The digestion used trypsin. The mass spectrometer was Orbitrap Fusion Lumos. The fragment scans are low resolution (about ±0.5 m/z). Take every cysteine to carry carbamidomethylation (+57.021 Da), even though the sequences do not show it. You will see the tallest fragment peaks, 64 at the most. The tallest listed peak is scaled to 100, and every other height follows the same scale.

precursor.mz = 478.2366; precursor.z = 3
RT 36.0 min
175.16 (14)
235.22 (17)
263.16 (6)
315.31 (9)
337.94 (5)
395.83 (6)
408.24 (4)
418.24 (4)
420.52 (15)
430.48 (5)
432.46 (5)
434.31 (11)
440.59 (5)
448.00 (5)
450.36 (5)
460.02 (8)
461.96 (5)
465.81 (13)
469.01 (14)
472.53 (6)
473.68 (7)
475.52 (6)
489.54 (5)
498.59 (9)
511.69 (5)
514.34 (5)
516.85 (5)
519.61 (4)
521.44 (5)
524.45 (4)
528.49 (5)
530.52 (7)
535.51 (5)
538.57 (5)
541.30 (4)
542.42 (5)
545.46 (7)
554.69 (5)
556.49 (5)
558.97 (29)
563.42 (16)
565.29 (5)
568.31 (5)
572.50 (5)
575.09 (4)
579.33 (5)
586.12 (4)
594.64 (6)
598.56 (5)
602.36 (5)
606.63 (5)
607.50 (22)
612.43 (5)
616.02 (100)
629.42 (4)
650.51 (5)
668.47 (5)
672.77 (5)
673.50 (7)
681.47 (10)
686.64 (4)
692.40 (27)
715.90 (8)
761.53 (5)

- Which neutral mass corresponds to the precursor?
  Result 1431.688 Da; calc: (m/z − 1.00728) × 3.

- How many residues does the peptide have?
  Peptide length = 13 residues.

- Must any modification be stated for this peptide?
  No modification to report.

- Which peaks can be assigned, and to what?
  y(1) +R: 175.16
y(4) +RQI: 572.50
y(5) +G: 629.42
y(5)++: 315.31
y(8)++ +SVD: 465.81
y(10)++ +GE: 558.97
y(11)++ +N: 616.02
y(12)++ +M: 681.47

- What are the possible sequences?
  AMNGESVDGRQIR
ID confidence: 99%

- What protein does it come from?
  RNA-binding protein 3 (LOC110081131, A0A6J0TXJ0), residues 66 to 78 (not unique: other genes encoding it, 1).

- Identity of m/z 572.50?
  m/z 572.50 is identified as y(4), representing the last 4 residues (RQIR), charge 1+.

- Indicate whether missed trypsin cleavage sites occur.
  Cleavage did not occur after R10; the total is 1.

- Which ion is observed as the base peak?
  The peak at m/z 616.02 belongs to y(11)++, i.e. the last 11 residues (NGESVDGRQIR), charge 2+.